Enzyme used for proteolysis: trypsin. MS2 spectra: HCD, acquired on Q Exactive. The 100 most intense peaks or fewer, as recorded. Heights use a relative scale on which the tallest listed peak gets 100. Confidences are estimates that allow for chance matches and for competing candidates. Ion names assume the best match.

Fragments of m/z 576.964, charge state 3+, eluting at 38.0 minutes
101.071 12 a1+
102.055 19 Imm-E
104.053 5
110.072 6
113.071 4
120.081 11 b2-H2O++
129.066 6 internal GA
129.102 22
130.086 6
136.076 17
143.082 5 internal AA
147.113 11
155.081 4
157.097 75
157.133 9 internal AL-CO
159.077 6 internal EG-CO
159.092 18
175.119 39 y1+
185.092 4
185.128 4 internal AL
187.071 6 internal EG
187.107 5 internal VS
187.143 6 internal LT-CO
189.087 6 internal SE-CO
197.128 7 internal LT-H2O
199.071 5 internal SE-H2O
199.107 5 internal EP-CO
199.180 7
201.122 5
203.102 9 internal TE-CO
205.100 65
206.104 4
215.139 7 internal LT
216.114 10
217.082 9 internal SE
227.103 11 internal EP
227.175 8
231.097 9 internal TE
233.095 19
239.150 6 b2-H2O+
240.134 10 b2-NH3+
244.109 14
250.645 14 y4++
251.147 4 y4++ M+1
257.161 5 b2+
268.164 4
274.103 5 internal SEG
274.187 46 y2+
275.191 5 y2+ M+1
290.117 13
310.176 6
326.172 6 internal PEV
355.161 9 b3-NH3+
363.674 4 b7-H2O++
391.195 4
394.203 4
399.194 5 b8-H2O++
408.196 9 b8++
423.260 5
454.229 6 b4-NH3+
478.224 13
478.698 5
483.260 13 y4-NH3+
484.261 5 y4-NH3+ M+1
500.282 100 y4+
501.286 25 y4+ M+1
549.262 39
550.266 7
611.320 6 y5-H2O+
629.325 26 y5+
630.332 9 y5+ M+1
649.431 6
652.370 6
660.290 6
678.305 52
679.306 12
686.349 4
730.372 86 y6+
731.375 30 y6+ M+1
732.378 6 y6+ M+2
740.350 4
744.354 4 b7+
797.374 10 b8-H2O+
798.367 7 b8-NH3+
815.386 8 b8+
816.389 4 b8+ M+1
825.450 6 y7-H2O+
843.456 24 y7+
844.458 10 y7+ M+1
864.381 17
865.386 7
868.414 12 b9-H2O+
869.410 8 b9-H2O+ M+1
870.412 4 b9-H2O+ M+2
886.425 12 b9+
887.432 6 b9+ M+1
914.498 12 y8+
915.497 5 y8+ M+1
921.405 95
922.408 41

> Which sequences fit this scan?
QKDVSEGAALTEPEVR
Estimated confidence: very strong, 99%
Alternative assignments: none in contention

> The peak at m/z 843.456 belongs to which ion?
Peak m/z 843.456 -> y7+: the last 7 residues (LTEPEVR), charge 1+.

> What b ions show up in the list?
b2, b7, b8 and b9.

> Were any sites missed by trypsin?
No cut occurred after K2, so the count is 1.

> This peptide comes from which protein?
LD46404p (Dmel\CG16753, Q9VZV8), residues 107 to 122.